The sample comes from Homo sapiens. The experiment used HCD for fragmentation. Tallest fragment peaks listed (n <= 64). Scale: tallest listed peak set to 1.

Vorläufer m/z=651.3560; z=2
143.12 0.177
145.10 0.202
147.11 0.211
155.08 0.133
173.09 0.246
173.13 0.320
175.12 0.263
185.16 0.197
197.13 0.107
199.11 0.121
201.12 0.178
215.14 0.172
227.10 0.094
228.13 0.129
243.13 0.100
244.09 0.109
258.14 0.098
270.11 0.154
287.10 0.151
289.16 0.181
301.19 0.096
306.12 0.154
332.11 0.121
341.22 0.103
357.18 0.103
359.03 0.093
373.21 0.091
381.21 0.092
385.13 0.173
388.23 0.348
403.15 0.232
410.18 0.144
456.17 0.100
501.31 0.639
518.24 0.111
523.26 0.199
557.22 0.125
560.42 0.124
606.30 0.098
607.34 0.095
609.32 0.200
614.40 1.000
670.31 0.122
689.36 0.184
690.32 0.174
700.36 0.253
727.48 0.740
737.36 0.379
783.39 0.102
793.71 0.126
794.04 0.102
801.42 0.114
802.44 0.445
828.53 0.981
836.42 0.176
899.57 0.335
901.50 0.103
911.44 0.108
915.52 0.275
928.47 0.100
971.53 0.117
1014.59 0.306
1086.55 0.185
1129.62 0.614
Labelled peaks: {"y1 +R": 175.12, "y2 +N": 289.16, "y3 +V": 388.23, "y4 +I": 501.31, "y5 +L": 614.40, "y6 +L": 727.48, "y7 +T": 828.53, "y8 +A": 899.57, "y9 +D": 1014.59, "y10 +D": 1129.62, "b2 +AT": 173.09, "b4 +DD": 403.15, "b2-H2O": 155.08, "b3-H2O": 270.11, "b4-H2O": 385.13, "b5-H2O": 456.17, "b6-H2O": 557.22, "b7-H2O": 670.31, "b8-H2O": 783.39, "a2": 145.10, "int(TL-H2O)": 197.13, "int(TL)": 215.14, "int(TDD)": 332.11}
Best hit: ATDDATLLIVNR (confidence 99%)
Modifications: none; Backbone bonds with an ion: 10 of 11; Protein match: E3 ubiquitin-protein ligase BRE1B (RNF40, O75150); Residues: 85-96; Protein's organism: Homo sapiens